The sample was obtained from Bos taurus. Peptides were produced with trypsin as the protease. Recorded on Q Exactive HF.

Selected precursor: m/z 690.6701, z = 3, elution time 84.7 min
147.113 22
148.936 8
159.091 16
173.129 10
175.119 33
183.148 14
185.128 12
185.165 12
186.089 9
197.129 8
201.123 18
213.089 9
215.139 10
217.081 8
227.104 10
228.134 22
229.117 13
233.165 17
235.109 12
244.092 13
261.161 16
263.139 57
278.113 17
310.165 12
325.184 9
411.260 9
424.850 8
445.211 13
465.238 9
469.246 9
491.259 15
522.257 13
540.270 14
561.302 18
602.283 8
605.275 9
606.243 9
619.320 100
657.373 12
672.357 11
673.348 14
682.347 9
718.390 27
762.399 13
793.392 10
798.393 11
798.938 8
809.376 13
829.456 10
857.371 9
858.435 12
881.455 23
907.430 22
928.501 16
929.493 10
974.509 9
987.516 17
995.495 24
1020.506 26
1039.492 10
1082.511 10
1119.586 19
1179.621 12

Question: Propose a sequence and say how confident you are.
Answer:
* YNQAEWVALNYVPFAER, 90%

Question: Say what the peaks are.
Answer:
ion	m/z
y1	175.119
y4	522.257
y5	619.320
y5(2+)	310.165
y6	718.390
y7	881.455
y8	995.495
y10	1179.621
b2	278.113
b5	606.243
y5-NH3	602.283
PFAE internal	445.211
immonium W	159.091

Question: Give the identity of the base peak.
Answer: m/z 619.320, ion y5, the last 5 residues (PFAER), charge 1+.

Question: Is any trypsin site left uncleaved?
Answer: It has none.

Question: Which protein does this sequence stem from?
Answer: Protein MON2 homolog (MON2, E1BPI7), residues 1393 to 1409.